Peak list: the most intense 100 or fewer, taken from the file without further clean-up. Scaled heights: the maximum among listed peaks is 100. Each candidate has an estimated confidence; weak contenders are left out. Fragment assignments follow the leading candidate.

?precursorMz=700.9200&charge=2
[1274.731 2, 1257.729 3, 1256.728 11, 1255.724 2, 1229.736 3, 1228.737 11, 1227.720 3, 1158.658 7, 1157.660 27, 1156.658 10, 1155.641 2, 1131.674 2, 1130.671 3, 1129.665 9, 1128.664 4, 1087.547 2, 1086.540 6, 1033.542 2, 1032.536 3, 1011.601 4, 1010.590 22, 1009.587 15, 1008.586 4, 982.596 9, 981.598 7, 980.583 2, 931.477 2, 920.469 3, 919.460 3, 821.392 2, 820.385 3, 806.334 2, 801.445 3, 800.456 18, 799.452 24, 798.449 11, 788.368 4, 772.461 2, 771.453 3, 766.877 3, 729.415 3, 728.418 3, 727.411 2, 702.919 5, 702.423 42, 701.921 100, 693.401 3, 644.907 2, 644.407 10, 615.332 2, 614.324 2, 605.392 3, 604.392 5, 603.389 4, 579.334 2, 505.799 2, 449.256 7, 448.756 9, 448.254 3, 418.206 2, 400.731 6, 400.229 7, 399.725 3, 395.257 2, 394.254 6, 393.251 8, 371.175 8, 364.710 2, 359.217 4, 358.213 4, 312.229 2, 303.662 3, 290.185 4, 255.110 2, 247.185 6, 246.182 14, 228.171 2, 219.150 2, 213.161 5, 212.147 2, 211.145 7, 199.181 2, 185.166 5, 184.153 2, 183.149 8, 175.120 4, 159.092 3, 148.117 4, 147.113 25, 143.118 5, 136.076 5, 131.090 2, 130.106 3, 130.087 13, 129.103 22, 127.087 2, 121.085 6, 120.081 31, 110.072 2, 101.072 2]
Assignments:
Imm-Q 101.072
Imm-F 120.081
Imm-F iso1 121.085
y1-H2O 129.103
y1-NH3 130.087
y1-H2O iso1 130.106
y1-NH3 iso1 131.090
y1 147.113
y1 iso1 148.117
y2-H2O 228.171
y2 246.182
y2 iso1 247.185
b2-NH3 255.110
internal PIF 358.213
y3 393.251
b7++ 399.725
b8++ 448.254
y5 603.389
b5 614.324
b6 727.411
b7 798.449
b9 1008.586
ID: DRLTQLAPIFVK
Conf.: very strong, 99%
Modifications: none
Elemental formula: C65H109N17O17
Error: +4.8 ppm
Intensity explained: 24%
Cleavages seen: 7 of 11
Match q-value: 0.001
Protein match: Glutathione S-transferase (sspA_2, A0A081V0P2)
Residues: 129-140

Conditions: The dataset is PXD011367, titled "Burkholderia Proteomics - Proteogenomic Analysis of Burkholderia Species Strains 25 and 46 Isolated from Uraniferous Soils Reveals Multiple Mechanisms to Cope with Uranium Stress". The analysed material came from Burkholderia sp. H5.7(2011). Proteins were subjected to digestion with trypsin. Which instrument? Q Exactive.